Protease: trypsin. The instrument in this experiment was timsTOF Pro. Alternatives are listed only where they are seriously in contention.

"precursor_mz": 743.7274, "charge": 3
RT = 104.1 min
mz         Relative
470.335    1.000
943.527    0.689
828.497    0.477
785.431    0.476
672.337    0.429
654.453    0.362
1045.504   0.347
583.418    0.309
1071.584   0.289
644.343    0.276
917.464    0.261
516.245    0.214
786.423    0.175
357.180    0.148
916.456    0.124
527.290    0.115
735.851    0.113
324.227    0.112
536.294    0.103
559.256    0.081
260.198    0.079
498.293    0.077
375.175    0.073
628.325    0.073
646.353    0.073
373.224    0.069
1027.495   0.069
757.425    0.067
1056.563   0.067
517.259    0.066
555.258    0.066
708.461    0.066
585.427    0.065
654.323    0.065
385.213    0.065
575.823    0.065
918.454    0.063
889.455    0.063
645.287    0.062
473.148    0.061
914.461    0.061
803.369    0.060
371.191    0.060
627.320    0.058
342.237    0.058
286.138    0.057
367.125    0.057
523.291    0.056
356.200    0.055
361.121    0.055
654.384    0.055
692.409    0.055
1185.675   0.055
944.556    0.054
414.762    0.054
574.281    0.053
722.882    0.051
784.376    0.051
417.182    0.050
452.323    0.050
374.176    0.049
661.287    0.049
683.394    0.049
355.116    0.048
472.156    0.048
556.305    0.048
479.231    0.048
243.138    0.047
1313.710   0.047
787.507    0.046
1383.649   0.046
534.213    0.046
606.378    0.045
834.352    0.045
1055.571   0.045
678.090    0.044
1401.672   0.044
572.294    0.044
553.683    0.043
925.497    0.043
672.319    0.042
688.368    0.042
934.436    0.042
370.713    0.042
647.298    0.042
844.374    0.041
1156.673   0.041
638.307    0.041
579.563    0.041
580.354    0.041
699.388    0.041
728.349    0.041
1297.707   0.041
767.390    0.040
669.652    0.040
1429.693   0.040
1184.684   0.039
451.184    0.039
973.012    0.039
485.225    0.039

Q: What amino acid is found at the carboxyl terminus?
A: Residue: lysine (K).

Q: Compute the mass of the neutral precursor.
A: 2228.160 Da, which is the difference m/z − 1.00728 multiplied by 3.

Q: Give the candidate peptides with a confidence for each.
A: MGVLDGVLMELQDC(pam)ALPLLK (99%)

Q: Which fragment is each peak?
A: y2 at 260.198, y4 at 470.335, y5 at 583.418, y6 at 654.453, y7 at 828.497, y7++ at 414.762, y8 at 943.527, y9 at 1071.584, y9++ at 536.294, y10 at 1184.684, y11 at 1313.710, y12++ at 722.882, b5 at 516.245, b7 at 672.337, b8 at 785.431, b9 at 916.456, b10 at 1045.504, b13 at 1401.672, y4-H2O at 452.323, y9-H2O++ at 527.290, b6-H2O at 555.258, b7-H2O at 654.323, b10-H2O at 1027.495, b13-H2O at 1383.649, a7 at 644.343, a8 at 757.425, int(LDG) at 286.138, int(LPL) at 324.227, int(ELQ) at 371.191, int(LME) at 374.176